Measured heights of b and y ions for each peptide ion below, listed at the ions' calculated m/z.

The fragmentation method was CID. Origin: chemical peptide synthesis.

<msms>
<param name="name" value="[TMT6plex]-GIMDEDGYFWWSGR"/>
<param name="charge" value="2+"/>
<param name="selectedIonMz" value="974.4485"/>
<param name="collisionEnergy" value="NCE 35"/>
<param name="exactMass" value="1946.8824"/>
<mz>287.192 400.276 505.252 529.746 531.316 646.343 691.331 774.814 775.386 831.356 890.413 947.434 1001.463 1058.484 1110.497 1173.511 1257.566 1302.554 1417.581 1443.645 1548.621 1629.724 1661.705 1716.757 1773.778</mz>
<intensity>4.0 7.0 5.0 2.0 6.0 51.0 5.0 4.0 10.0 4.0 83.0 33.0 6.0 100.0 12.0 13.0 18.0 43.0 9.0 10.0 8.0 3.0 3.0 1.0 3.0</intensity>
<label>"b1" "b2" "y4" "y8++" "b3" "b4" "y5" "y12++" "b5" "y13++" "b6" "b7" "y7" "y8" "b8" "y9" "b9" "y10" "y11" "b10" "y12" "b11" "y13" "b12" "b13"</label>
</msms>

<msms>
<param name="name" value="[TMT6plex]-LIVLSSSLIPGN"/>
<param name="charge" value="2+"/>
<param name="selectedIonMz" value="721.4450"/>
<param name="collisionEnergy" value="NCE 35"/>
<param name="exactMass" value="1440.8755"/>
<mz>287.135 343.254 400.219 456.338 513.303 555.407 600.335 668.491 687.367 929.587 1042.671 1155.755</mz>
<intensity>41.0 29.0 6.0 1.0 8.0 21.0 1.0 2.0 1.0 1.0 12.0 100.0</intensity>
<label>"y3" "b1" "y4" "b2" "y5" "b3" "y6" "b4" "y7" "b7" "b8" "b9"</label>
</msms>

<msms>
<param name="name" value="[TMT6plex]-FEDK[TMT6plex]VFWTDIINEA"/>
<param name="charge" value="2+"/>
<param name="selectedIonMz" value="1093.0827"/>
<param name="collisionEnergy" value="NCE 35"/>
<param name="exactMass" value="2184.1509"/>
<mz>506.281 621.308 705.895 756.419 775.383 813.932 870.474 904.967 927.016 961.463 978.566 984.038 1048.559 1077.635 1224.703 1410.782 1511.830 1564.857 1626.857 1739.941 1853.025</mz>
<intensity>3.0 14.0 6.0 6.0 1.0 100.0 49.0 3.0 43.0 3.0 4.0 35.0 53.0 5.0 8.0 4.0 2.0 6.0 3.0 3.0 1.0</intensity>
<label>"b2" "b3" "b7++" "b8++" "y7" "b9++" "b10++" "y13++" "b11++" "y8" "b4" "b12++" "b13++" "b5" "b6" "b7" "b8" "y11" "b9" "b10" "b11"</label>
</msms>